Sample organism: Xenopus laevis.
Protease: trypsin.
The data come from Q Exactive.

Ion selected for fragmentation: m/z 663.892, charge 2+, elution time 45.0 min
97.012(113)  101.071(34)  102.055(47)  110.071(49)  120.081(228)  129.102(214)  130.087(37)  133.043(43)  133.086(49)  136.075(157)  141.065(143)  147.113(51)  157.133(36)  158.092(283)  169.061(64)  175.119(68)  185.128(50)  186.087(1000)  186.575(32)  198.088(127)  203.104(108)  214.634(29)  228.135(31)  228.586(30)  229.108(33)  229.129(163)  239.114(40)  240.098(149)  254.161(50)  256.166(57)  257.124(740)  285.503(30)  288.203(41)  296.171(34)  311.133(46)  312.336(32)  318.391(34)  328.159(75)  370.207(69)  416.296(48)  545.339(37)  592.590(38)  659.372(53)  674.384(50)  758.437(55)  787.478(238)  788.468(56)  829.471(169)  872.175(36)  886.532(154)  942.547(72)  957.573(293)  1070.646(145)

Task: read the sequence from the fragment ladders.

The neutral mass is 1325.769 Da for the 2+ precursor at m/z 663.892.

y ladder as read from the C-terminus, with water plus a proton (19.018) as the base:
y1 147.113: +128.095 = K
y3 416.296: +269.183 = a gap (could be L/I + R, in either order)
y4 545.339: +129.043 = E
y5 674.384: +129.045 = E
y6 787.478: +113.094 = L/I
y7 886.532: +99.054 = V
y8 957.573: +71.041 = A
y9 1070.646: +113.073 = L/I
The gap from the last y ion to the whole peptide (MH+) is 256.13, which corresponds to perhaps Q + Q

In the b series, reading runs from the N-terminus and begins at a proton (1.007):
b2 186.087: +185.080 = a gap (could be A + N, or G + Q, in either order)
b3 257.124: +71.037 = A
b4 370.207: +113.083 = L/I

Result: [gap 185.080]ALAVLEE[gap 269.183]K, incomplete where a mass is shown. Read L as L or I.

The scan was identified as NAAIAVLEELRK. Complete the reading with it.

185.080: NA, 185.080 by calculation
269.183: LR, 269.185 by calculation
Total: 1325.767 Da calculated, 1325.769 Da from the precursor.

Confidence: 99%
What each peak is: 102.055 = Imm-E; 129.102 = y1-H2O; 130.087 = y1-NH3; 147.113 = y1; 157.133 = internal-AI-CO; 158.092 = a2; 169.061 = b2-NH3; 185.128 = internal-AI; 186.087 = b2; 229.129 = a3; 239.114 = b3-H2O; 240.098 = b3-NH3; 256.166 = internal-AAI; 257.124 = b3; 370.207 = b4; 416.296 = y3; 545.339 = y4; 674.384 = y5; 787.478 = y6; 886.532 = y7; 957.573 = y8; 1070.646 = y9